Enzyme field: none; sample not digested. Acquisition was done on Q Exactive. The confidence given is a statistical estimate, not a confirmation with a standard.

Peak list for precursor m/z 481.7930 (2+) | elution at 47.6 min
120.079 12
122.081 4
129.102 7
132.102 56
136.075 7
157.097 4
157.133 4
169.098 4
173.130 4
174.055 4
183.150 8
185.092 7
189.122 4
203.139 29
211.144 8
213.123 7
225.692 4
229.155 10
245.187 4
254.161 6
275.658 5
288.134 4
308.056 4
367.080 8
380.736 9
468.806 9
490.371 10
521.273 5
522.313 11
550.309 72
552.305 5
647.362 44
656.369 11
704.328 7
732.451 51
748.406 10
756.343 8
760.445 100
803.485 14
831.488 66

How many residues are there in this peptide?
Peptide length = 10 residues.

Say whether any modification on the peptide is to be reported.
Negative.

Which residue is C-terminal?
Residue: leucine or isoleucine (L/I).

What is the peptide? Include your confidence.
RPGPAAPIAL
P(correct): 95%

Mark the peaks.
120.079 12 ?
122.081 4 ?
129.102 7 ?
132.102 56 y1
136.075 7 ?
157.097 4 ?
157.133 4 ?
169.098 4 internal PA
173.130 4 ?
174.055 4 ?
183.150 8 internal PI-28
185.092 7 ?
189.122 4 ?
203.139 29 y2
211.144 8 internal PI
213.123 7 ?
225.692 4 ?
229.155 10 ?
245.187 4 ?
254.161 6 b2
275.658 5 b6^2+
288.134 4 ?
308.056 4 ?
367.080 8 ?
380.736 9 ?
468.806 9 ?
490.371 10 ?
521.273 5 ?
522.313 11 a6
550.309 72 b6
552.305 5 ?
647.362 44 b7
656.369 11 ?
704.328 7 ?
732.451 51 a8
748.406 10 ?
756.343 8 ?
760.445 100 b8
803.485 14 a9
831.488 66 b9

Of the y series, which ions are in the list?
y1 and y2.